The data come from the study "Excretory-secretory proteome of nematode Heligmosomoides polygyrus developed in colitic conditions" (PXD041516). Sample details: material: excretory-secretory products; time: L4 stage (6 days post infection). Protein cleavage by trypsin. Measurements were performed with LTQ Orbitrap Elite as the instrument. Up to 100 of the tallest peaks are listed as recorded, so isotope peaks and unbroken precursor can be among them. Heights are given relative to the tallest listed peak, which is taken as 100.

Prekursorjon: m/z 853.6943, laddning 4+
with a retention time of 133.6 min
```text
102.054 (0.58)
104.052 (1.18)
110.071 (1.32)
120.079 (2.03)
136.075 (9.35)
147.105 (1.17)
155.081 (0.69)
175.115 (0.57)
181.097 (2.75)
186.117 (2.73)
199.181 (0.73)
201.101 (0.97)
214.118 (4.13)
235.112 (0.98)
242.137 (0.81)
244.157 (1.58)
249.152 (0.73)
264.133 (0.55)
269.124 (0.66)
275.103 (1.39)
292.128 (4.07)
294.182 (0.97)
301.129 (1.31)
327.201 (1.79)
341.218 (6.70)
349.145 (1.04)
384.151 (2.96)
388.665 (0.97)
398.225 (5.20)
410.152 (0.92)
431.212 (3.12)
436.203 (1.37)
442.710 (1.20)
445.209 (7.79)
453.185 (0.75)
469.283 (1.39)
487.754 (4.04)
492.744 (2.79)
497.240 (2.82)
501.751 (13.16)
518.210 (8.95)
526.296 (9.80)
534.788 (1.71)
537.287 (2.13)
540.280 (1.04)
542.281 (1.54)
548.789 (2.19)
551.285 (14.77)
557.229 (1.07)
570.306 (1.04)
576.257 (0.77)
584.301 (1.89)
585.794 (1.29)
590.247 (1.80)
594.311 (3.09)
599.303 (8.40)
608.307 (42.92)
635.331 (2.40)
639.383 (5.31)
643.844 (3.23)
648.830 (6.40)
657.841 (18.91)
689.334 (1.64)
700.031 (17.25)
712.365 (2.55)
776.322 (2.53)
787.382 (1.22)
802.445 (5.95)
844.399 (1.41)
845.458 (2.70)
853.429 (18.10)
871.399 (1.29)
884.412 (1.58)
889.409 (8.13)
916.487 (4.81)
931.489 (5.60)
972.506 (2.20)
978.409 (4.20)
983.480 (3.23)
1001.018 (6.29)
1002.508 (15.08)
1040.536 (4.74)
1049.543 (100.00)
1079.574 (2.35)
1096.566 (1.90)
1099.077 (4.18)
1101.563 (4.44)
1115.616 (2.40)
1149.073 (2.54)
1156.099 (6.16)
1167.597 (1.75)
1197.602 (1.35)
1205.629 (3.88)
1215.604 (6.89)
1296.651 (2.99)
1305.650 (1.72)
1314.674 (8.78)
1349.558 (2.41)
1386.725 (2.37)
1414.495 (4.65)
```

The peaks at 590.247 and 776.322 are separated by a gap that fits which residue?
The spacing comes out at 186.075. That corresponds to tryptophan (W), residue mass 186.079.

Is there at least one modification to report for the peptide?
No modifications to list.

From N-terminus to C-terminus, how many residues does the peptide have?
It has 31 residues.

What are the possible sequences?
EWHHWLIVNVPGNDISKGDVLAEYIGAGPPK (confident)

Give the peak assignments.
y21^2+ 1049.543, b9^2+ 608.307, b10^2+ 657.841, y21^3+ 700.031, b8^2+ 551.285, b7^2+ 501.751, y6 526.296, immonium Y 136.075, b10 1314.674, b9-H2O^2+ 599.303, b6 889.409, b6^2+ 445.209, b9 1215.604, y3 341.218, b10-H2O^2+ 648.830, y20^2+ 1001.018, y23^2+ 1156.099, y8 802.445, y9 931.489, y7 639.383, y21-H2O^2+ 1040.536, b8 1101.563, y22^2+ 1099.077, internal VN 214.118, b21^2+ 1205.629, internal PGND 384.151, b7-H2O^2+ 492.744, b20^2+ 1149.073, b5 776.322, y11 1115.616, y14 1386.725, y19^2+ 972.506, b4 590.247, internal IVN 327.201, b23^2+ 1305.650, b8-H2O^2+ 542.281, b6-H2O^2+ 436.203, b9-H2O 1197.602, immonium H 110.071, b6-H2O 871.399, b5^2+ 388.665, b3 453.185, internal PG 155.081, internal PGN 269.124, a1 102.054

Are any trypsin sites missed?
1 altogether: after K17.

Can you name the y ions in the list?
y3, y6, y7, y8, y9, y11, y14, y19, y20, y21, y22 and y23.